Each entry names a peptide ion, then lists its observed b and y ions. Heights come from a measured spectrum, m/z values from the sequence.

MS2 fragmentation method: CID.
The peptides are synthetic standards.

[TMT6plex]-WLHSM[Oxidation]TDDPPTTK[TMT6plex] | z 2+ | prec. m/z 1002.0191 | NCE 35
376.276;3.0 y1
416.250;2.0 b1
477.323;1.0 y2
529.334;4.0 b2
578.371;3.0 y3
666.393;3.0 b3
675.424;2.0 y4
753.424;2.0 b4
772.477;100.0 y5
887.504;7.0 y6
900.460;1.0 b5
1116.535;8.0 b7
1231.562;51.0 b8
1337.646;2.0 y10
1474.704;2.0 y11

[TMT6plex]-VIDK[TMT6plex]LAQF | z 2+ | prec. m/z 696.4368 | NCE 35
294.145;1.0 y2
329.239;12.0 b1
365.182;3.0 y3
442.323;7.0 b2
457.807;8.0 b4(2+)
514.349;19.0 b5(2+)
532.321;3.0 y7(2+)
549.868;28.0 b6(2+)
557.350;51.0 b3
613.897;100.0 b7(2+)
835.524;38.0 y5
914.608;1.0 b4
950.551;9.0 y6
1027.692;2.0 b5
1063.635;16.0 y7
1098.729;6.0 b6

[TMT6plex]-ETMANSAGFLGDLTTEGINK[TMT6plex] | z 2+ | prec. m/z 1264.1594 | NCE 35
359.213;40.0 b1
490.319;20.0 y2
660.424;60.0 y4
662.338;40.0 b4
776.381;40.0 b5
863.413;40.0 b6
890.514;20.0 y6
934.450;20.0 b7
991.472;60.0 b8
1104.646;100.0 y8
1138.540;40.0 b9
1219.673;20.0 y9
1276.695;20.0 y10
1389.779;20.0 y11
1423.672;40.0 b12

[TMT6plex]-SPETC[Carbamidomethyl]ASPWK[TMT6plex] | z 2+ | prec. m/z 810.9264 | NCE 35
317.202;36.0 b1
376.276;31.0 y1
543.298;26.0 b3
562.355;6.0 y2
644.345;13.0 b4
652.829;20.0 y9(2+)
659.408;100.0 y3
746.440;39.0 y4
804.376;2.0 b5
817.477;12.0 y5
875.413;23.0 b6
962.445;53.0 b7
977.508;17.0 y6
1059.498;1.0 b8
1078.555;32.0 y7
1207.598;4.0 y8
1245.577;15.0 b9
1304.651;78.0 y9

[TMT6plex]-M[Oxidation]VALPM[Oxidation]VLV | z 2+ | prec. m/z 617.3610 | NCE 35
231.170;5.2 y2
476.274;1.7 b2
477.274;1.7 y4
547.311;6.9 b3
574.327;100.0 y5
660.395;74.1 b4
687.411;5.2 y6
758.448;1.7 y7
904.483;6.9 b6
1003.552;17.2 b7

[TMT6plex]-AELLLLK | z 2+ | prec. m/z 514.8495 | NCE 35
147.113;4.0 y1
260.197;18.0 y2
373.281;8.0 y3
430.250;7.0 b2
486.365;4.0 y4
543.334;11.0 b3
599.449;4.0 y5
656.418;54.0 b4
769.502;100.0 b5
882.586;49.0 b6

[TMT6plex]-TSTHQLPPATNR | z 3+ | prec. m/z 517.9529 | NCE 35
175.119;16.7 y1
279.653;7.1 y5(2+)
289.162;4.8 y2
328.180;76.2 y6(2+)
331.218;2.4 b1
384.722;7.1 y7(2+)
390.210;4.8 y3
392.711;69.0 b5(2+)
418.250;11.9 b2
448.751;9.5 y8(2+)
449.253;88.1 b6(2+)
461.247;14.3 y4
497.780;66.7 b7(2+)
546.306;7.1 b8(2+)
558.299;21.4 y5
581.825;7.1 b9(2+)
611.320;7.1 y11(2+)
632.348;11.9 b10(2+)
655.352;100.0 y6
656.357;64.3 b4
689.370;28.6 b11(2+)
768.436;11.9 y7
784.415;2.4 b5
896.495;7.1 y8
897.499;28.6 b6

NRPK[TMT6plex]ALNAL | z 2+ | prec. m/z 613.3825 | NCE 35
203.139;1.0 y2
271.151;7.0 b2
317.182;2.0 y3
363.235;2.0 b4(2+)
368.204;2.0 b3
398.753;6.0 b5(2+)
429.784;4.0 y6(2+)
430.266;2.0 y4
455.295;11.0 b6(2+)
478.311;7.0 y7(2+)
501.303;2.0 y5
512.317;58.0 b7(2+)
547.835;100.0 b8(2+)
556.361;84.0 y8(2+)
725.462;2.0 b4
796.499;5.0 b5
858.561;2.0 y6
909.583;5.0 b6
955.614;27.0 y7
1023.626;1.0 b7

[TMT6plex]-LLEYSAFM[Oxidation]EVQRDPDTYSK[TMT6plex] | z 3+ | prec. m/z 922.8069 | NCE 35
585.381;28.6 b3
719.380;28.6 y10(2+)
727.419;100.0 y4
906.513;14.3 b6
914.461;57.1 b13(2+)
939.498;100.0 y6
1020.501;85.7 b15(2+)
1054.525;14.3 y7
1091.520;14.3 y16(2+)
1212.583;42.8 y18(2+)

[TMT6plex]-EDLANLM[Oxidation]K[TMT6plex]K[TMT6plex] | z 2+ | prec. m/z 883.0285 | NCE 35
359.213;15.7 b1
376.276;22.9 y1
474.240;100.0 b2
497.330;2.9 y4(2+)
554.352;7.1 y5(2+)
587.324;27.1 b3
589.870;7.1 y6(2+)
646.412;98.6 y7(2+)
658.361;32.9 b4
695.394;18.6 b8(2+)
703.926;38.6 y8(2+)
733.534;27.1 y2
772.404;67.1 b5
885.488;10.0 b6
993.653;14.3 y4
1032.523;12.9 b7
1107.696;24.3 y5
1178.733;22.9 y6
1291.817;67.1 y7
1389.781;18.6 b8
1406.844;15.7 y8

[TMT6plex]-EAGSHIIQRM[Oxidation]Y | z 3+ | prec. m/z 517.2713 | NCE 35
356.185;100.0 b5(2+)
359.213;2.0 b1
412.727;46.0 b6(2+)
420.226;8.0 y6(2+)
469.269;16.0 b7(2+)
485.218;6.0 y3
487.271;6.0 b3
488.755;4.0 y7(2+)
533.298;4.0 b8(2+)
574.303;20.0 b4
596.301;4.0 y10(2+)
611.349;4.0 b9(2+)
613.276;32.0 y4
684.866;4.0 b10(2+)
711.362;30.0 b5
726.360;56.0 y5
839.444;16.0 y6